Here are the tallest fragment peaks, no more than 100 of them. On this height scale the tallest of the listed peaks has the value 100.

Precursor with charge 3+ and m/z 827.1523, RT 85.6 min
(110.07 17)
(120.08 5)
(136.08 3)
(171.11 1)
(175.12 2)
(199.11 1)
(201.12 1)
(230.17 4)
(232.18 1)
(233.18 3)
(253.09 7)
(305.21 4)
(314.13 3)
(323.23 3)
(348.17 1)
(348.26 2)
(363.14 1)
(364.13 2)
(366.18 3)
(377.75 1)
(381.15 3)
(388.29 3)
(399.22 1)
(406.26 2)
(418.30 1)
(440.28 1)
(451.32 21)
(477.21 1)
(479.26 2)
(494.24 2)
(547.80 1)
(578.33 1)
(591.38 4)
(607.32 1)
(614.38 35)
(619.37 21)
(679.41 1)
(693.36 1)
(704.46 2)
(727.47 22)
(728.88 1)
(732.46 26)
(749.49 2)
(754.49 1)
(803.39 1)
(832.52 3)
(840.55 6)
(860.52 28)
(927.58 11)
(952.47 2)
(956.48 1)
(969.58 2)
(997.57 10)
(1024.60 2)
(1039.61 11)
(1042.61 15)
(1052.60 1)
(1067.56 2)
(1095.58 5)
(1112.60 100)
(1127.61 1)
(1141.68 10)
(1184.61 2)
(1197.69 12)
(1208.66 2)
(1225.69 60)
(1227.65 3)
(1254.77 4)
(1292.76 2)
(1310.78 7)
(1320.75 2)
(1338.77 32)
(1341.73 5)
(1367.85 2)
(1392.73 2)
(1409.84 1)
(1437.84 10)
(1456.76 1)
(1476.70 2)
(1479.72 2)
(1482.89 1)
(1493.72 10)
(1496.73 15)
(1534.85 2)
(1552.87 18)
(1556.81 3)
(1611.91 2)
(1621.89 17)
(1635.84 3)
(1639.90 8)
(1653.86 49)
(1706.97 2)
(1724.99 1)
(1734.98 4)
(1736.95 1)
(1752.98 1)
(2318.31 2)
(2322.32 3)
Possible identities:
  [+304.2071]-TNVIQHDLLVDSLIYK[+304.2071] | confident, 99%
Modifications: a TMTpro tag on the N-terminus and a TMTpro tag on K16
Chemical formula: C101[13C]14H189N23[15N]4O32
Error: +0.3 ppm
Bond coverage: 14 of 15
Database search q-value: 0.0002
Source protein: TBC1 domain family, member 19 (Tbc1d19, A6IJF4)
Position in protein: 282-297
Species: Rattus norvegicus
Annotated peaks:
110.07	imm H
136.08	imm Y
201.12	internal-SL
253.09	internal-HD
305.21	tag ion
366.18	internal-HDL
381.15	internal-QHD
406.26	b1
451.32	y1
479.26	internal-HDLL
494.24	internal-IQHD
547.80	b7-H2O 2+
591.38	a3
614.38	y2
619.37	b3
704.46	a4
727.47	y3
732.46	b4
832.52	a5
840.55	y4
860.52	b5
927.58	y5
969.58	a6
997.57	b6
1024.60	y6-H2O
1042.61	y6
1095.58	b7-NH3
1112.60	b7
1141.68	y7
1197.69	a8
1208.66	b8-NH3
1225.69	b8
1254.77	y8
1310.78	a9
1320.75	b9-H2O
1338.77	b9
1367.85	y9
1409.84	a10
1437.84	b10
1482.89	y10
1534.85	b11-H2O
1552.87	b11
1611.91	a12
1621.89	b12-H2O
1639.90	b12
1724.99	a13
1734.98	b13-H2O
1752.98	b13

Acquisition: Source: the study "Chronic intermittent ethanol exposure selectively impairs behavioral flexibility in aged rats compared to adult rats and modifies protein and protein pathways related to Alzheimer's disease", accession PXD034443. The sample comes from Rattus norvegicus. Sample conditions: material: hippocampus; time: aged (70 weeks old at start); tmt mix: ethanol gavage and water gavage rats; fraction: 8. Protein cleavage by trypsin. The instrument was Q Exactive HF.